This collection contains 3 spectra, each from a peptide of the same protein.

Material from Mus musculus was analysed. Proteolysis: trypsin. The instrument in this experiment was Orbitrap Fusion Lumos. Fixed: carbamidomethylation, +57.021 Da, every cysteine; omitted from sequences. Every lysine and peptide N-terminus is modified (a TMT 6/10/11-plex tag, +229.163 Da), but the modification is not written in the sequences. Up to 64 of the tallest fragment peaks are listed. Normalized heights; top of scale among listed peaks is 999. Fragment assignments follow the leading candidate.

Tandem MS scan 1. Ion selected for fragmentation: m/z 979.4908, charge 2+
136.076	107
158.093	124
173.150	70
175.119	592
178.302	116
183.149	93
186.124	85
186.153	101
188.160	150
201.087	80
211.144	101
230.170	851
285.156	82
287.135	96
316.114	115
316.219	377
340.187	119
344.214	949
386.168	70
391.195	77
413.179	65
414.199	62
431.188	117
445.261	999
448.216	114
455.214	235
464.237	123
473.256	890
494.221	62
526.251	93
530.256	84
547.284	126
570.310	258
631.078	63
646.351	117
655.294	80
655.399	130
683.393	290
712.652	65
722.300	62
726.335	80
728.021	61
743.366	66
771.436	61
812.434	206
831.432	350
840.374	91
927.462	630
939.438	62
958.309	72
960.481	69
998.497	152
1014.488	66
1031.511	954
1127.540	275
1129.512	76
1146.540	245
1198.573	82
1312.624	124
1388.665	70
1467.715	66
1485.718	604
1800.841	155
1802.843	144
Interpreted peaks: y1 +R at 175.119, y3 +SE at 391.195, y4 +G at 448.216, y5 +V at 547.284, y6 +V at 646.351, y8 +AN at 831.432, y9 +E at 960.481, y10 +A at 1031.511, y11 +D at 1146.540, y13 +LE at 1388.665, y14 +P at 1485.718, y14^2 at 743.366, b1 +N at 344.214, b2 +E at 473.256, b3 +P at 570.310, b4 +L at 683.393, b5 +E at 812.434, b6 +D at 927.462, b7 +A at 998.497, b8 +E at 1127.540, b9 +A at 1198.573, b10 +N at 1312.624, y1-NH3 at 158.093, y2-NH3 at 287.135, y4-NH3 at 431.188, y5-NH3 at 530.256, y10-NH3 at 1014.488, y11-NH3 at 1129.512, y14-H2O at 1467.715, a1 at 316.219, a2 at 445.261, a4 at 655.399, internal-PL-CO at 183.149, internal-AE at 201.087, internal-PL at 211.144, internal-ANV at 285.156, internal-EDA at 316.114, internal-EPL at 340.187, internal-AEAN at 386.168, internal-EANV at 414.199, internal-PLED at 455.214, internal-PLEDA at 526.251, internal-PLEDAE at 655.294, whole tag at 230.170
Proposed peptide: NEPLEDAEANVVGSER, firm, 99%

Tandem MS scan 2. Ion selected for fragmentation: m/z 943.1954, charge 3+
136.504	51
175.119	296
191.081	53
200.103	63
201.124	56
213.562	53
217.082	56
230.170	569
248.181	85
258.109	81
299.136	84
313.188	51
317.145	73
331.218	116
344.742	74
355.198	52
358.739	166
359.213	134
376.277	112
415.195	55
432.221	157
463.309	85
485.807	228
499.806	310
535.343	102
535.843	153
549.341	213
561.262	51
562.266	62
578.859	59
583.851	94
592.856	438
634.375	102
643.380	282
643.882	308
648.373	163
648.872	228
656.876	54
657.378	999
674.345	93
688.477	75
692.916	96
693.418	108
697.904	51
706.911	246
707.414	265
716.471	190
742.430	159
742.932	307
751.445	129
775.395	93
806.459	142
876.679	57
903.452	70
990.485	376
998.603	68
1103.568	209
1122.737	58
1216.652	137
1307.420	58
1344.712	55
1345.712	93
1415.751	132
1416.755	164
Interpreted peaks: y1 +R at 175.119, y3 +QE at 432.221, y4 +E at 561.262, y5 +L at 674.345, y6 +T at 775.395, y7 +Q at 903.452, y8 +S at 990.485, y9 +I at 1103.568, y10 +L at 1216.652, y11 +Q at 1344.712, y12 +A at 1415.751, b1 +E at 359.213, b2 +K at 716.471, b2^2 at 358.739, b5 +PGQ at 998.603, b5^2 at 499.806, b6^2 +V at 549.341, b7^2 +S at 592.856, b8^2 +E at 657.378, b9^2 +V at 706.911, b10^2 +A at 742.430, b11^2 +Q at 806.459, y3-NH3 at 415.195, b7-H2O^2 at 583.851, b8-H2O^2 at 648.373, b9-H2O^2 at 697.904, a1 at 331.218, a2 at 688.477, internal-AQ at 200.103, internal-IS at 201.124, internal-SE at 217.082, internal-EQ at 258.109, internal-SQT-H2O at 299.136, internal-AQL at 313.188, internal-SQT at 317.145, whole tag at 230.170, b8-H2O^2 M+1 at 648.872, b9^2 M+1 at 707.414, y12 M+1 at 1416.755
Proposed peptide: EKPGQVSEVAQLISQTLEQER, firm, 99%

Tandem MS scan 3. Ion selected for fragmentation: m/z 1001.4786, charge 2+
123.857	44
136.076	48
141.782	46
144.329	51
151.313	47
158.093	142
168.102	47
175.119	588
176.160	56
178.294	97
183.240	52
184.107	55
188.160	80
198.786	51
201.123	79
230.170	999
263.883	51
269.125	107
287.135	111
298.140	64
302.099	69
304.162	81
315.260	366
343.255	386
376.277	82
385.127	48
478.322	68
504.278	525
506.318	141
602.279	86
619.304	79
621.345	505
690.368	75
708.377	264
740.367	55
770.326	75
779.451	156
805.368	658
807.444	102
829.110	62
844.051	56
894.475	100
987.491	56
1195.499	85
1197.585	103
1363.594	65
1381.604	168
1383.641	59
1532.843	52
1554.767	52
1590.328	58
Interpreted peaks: y1 +R at 175.119, y2 +E at 304.162, y4 +SL at 504.278, y5 +D at 619.304, y7 +GE at 805.368, y11 at 1195.499, y13 +SV at 1381.604, b1 +L at 343.255, b2 +Y at 506.318, b3 +D at 621.345, b4 +S at 708.377, b5 +V at 807.444, b6 +S at 894.475, b9 +STD at 1197.585, b11 +GE at 1383.641, y1-NH3 at 158.093, y2-NH3 at 287.135, y5-NH3 at 602.279, y13-H2O at 1363.594, b4-H2O at 690.368, a1 at 315.260, a2 at 478.322, a5 at 779.451, internal-SL at 201.123, internal-DGE at 302.099, immonium Y at 136.076, whole tag at 230.170
Proposed peptide: LYDSVSSTDGEDSLER, firm, 99%

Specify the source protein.
Neurabin-1 (Ppp1r9a, H3BJD6).

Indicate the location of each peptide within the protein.
NEPLEDAEANVVGSER (342-357), EKPGQVSEVAQLISQTLEQER (592-612), LYDSVSSTDGEDSLER (904-919).

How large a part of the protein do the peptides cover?
Of the 1292 residues in the protein, the peptides cover 53, or 4%.